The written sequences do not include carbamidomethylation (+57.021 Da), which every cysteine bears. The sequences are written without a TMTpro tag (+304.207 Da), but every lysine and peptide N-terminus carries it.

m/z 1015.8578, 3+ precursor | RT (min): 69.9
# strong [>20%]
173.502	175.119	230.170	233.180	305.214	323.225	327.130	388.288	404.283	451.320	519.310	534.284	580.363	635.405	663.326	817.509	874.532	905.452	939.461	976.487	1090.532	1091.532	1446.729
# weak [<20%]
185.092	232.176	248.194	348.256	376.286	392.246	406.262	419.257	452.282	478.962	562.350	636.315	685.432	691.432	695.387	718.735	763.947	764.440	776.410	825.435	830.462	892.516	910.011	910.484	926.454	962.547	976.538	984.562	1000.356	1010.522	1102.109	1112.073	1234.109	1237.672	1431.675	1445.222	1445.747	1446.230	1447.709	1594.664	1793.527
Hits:
- NDELEANIQDVEKDEDEK (confidence 0.99)
Mods: only the fixed ones; Calculated mass: 3044.5608 Da; Mass error: -3.0 ppm; Explained intensity: 32%; Neutral mass: 3044.552 Da; Residues the ladder does not order: I8-K13, D14-E15
Labelled peaks: 451.32 y1+, 305.21 intact tag, 534.28 b2+, 663.33 b3+, 905.45 b5+, 580.36 y2+, 1091.53 b7+ isotope, 1090.53 b7+, 939.46 y5+, 976.49 b6+, 419.26 b1+, 776.41 b4+, 695.39 y3+, 562.35 y2-H2O+

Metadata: The sample derives from Rattus norvegicus. Recorded for this sample: material: whole brain. Protein digestion was performed with trypsin. Fragmentation by HCD; spectra measured on Orbitrap Fusion.